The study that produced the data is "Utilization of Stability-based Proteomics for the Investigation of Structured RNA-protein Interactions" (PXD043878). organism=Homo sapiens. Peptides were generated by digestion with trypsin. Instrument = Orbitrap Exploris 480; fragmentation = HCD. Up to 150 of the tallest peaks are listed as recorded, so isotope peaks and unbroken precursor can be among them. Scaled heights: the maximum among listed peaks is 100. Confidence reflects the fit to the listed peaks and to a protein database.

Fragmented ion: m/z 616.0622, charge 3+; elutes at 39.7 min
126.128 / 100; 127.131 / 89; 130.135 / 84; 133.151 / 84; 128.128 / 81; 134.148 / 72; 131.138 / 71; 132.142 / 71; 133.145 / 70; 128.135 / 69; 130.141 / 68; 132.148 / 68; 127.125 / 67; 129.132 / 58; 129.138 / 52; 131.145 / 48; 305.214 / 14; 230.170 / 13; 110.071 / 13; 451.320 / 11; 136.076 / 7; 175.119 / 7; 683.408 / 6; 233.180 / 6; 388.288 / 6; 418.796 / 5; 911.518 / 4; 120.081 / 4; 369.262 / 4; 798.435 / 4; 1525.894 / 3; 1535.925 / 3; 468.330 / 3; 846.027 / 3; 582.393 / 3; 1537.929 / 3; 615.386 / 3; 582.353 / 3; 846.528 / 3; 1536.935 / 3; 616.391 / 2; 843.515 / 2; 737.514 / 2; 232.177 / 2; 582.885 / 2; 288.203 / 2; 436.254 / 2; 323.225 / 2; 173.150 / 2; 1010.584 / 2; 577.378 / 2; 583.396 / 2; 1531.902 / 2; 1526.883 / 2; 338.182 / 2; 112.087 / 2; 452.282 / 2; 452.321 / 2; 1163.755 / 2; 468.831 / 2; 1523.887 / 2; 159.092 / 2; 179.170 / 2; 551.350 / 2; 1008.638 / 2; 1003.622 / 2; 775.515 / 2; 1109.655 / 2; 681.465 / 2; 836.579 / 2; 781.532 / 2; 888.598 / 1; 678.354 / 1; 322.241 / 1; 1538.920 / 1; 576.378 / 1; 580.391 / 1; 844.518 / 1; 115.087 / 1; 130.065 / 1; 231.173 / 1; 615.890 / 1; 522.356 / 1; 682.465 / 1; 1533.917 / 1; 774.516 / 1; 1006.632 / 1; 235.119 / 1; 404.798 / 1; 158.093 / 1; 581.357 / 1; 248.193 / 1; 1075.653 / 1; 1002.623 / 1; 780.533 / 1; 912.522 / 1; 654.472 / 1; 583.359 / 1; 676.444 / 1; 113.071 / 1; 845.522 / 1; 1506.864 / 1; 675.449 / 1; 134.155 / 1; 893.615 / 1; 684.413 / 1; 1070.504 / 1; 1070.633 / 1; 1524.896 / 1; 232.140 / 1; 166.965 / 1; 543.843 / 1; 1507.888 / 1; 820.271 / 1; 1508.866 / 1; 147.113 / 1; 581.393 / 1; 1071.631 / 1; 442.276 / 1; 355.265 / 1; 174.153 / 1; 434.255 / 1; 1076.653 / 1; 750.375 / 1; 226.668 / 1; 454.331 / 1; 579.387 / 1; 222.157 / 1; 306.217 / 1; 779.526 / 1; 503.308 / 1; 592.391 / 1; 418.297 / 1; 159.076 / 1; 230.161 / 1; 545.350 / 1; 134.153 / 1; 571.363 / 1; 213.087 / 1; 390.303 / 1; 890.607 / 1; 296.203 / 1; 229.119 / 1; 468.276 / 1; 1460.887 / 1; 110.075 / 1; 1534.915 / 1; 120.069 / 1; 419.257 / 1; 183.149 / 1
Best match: [TMTpro]-K[TMTpro]VVLDTMK[TMTpro]
Certainty: 0.99
PTMs: a TMTpro tag on the N-terminus, a TMTpro tag on K1 and a TMTpro tag on K8
Chemical formula: C65[13C]21H151N13[15N]6O21S
Cleavages seen: 6 of 7
Organism: Homo sapiens
Observed mass: 1845.165 Da
Peak identities: [(126.128, "reporter"), (127.131, "reporter"), (130.135, "reporter"), (133.151, "reporter"), (128.128, "reporter"), (134.148, "reporter"), (131.138, "reporter"), (132.142, "reporter"), (133.145, "reporter"), (128.135, "reporter"), (130.141, "reporter"), (132.148, "reporter"), (127.125, "reporter"), (129.132, "reporter"), (129.138, "reporter"), (131.145, "reporter"), (305.214, "tag ion"), (451.320, "y1"), (683.408, "y3"), (418.796, "b2++"), (911.518, "y5"), (369.262, "b1++"), (798.435, "y4"), (468.330, "b3++"), (737.514, "b1"), (1010.584, "y6"), (452.321, "y1 isotope"), (1163.755, "b5"), (468.831, "b3++ isotope"), (1109.655, "y7"), (836.579, "b2"), (912.522, "y5 isotope"), (134.155, "reporter"), (684.413, "y3 isotope"), (306.217, "tag ion isotope"), (134.153, "reporter")]